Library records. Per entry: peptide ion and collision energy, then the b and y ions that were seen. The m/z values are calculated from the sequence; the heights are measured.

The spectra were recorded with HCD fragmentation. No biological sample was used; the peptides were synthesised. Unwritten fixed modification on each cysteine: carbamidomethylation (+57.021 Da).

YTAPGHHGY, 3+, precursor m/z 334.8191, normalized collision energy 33
182.081;231 (y(1))
239.103;178 (y(2))
257.114;33 (y(4)^2)
265.118;24 (b(2))
334.151;999 (y(6)^2)
369.670;43 (y(7)^2)
376.162;993 (y(3))
411.188;53 (b(8)^2)
513.220;169 (y(4))
570.242;410 (y(5))
667.295;406 (y(6))

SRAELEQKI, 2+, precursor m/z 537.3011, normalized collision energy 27
132.102;43 (y(1))
244.140;27 (b(2))
260.197;245 (y(2))
343.677;52 (b(6)^2)
388.255;83 (y(3))
407.706;20 (b(7)^2)
444.220;114 (b(4))
471.754;75 (b(8)^2)
517.298;13 (y(4))
557.304;214 (b(5))
630.382;23 (y(5))
686.347;661 (b(6))
814.405;999 (b(7))
830.462;23 (y(7))
942.500;90 (b(8))

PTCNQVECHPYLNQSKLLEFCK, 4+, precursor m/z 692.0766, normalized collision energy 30
147.113;672 (y(1))
199.108;599 (b(2))
307.143;999 (y(2))
359.138;121 (b(3))
454.212;834 (y(3))
469.262;118 (y(7)^2)
473.181;174 (b(4))
547.289;98 (y(13)^3)
563.724;111 (b(9)^2)
583.254;561 (y(4))
601.240;283 (b(5))
633.829;117 (y(10)^2)
690.371;147 (y(11)^2)
693.782;166 (b(11)^2)
696.339;816 (y(5))
700.308;185 (b(6))
722.355;65 (y(17)^3)
750.324;217 (b(12)^2)
771.903;121 (y(12)^2)
807.345;267 (b(13)^2)
809.423;735 (y(6))
820.429;828 (y(13)^2)
856.399;182 (y(20)^3)
871.375;119 (b(14)^2)
888.959;151 (y(14)^2)
937.518;294 (y(7))
1033.495;206 (y(16)^2)
1035.480;95 (b(17)^2)
1083.030;108 (y(17)^2)
1266.651;132 (y(10))
1379.735;89 (y(11))

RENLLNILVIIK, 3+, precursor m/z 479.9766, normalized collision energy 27
147.113;67 (y(1))
260.197;92 (y(2))
313.685;62 (b(5)^2)
370.706;35 (b(6)^2)
373.281;95 (y(3))
400.194;170 (b(3))
472.349;286 (y(4))
513.278;999 (b(4))
585.433;345 (y(5))
626.362;188 (b(5))
698.517;153 (y(6))
740.405;292 (b(6))
812.560;469 (y(7))
853.489;74 (b(7))
1065.641;19 (b(9))